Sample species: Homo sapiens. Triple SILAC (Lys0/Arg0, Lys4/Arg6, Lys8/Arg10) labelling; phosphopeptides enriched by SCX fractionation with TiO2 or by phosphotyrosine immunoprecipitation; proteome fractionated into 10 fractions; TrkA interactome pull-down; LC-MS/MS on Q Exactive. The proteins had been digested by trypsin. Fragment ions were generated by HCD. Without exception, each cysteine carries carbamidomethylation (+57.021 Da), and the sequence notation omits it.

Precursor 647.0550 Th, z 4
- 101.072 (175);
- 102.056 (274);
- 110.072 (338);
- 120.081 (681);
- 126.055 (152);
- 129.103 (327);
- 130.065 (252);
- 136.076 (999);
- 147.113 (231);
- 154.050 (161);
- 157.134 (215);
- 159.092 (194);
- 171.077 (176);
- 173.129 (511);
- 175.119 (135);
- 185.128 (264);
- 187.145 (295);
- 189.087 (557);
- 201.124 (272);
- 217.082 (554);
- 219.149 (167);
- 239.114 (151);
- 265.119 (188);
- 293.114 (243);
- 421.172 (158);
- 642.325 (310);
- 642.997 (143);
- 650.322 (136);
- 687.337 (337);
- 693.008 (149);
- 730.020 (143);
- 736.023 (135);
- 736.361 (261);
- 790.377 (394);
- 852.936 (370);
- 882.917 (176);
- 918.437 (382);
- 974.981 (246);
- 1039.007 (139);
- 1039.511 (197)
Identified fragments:
- imm Q, 101.07
- imm E, 102.06
- imm F, 120.08
- y1-H2O, 129.10
- imm Y, 136.08
- y1, 147.11
- internal LA-CO, 157.13
- imm W, 159.09
- internal LA, 185.13
- a2, 189.09
- b2, 217.08
- internal Q[+0.9840]Y-CO, 265.12
- internal Q[+0.9840]Y, 293.11
- internal YEQ, 421.17
- y16+++, 650.32
- y17+++, 693.01
- y18+++, 736.02
- y18+++ M+1, 736.36
- y19+++, 790.38
- y14++, 882.92
- y15++, 918.44
- y16++, 974.98
- y17++, 1039.01
- y17++ M+1, 1039.51
Interpretation: SQ[+0.9840]YEQLAEQNRKDAEAWFNEK
Posterior probability: 90%
Mass error: +3.0 ppm; Bonds covered: 7 of 20; Protein's organism: Homo sapiens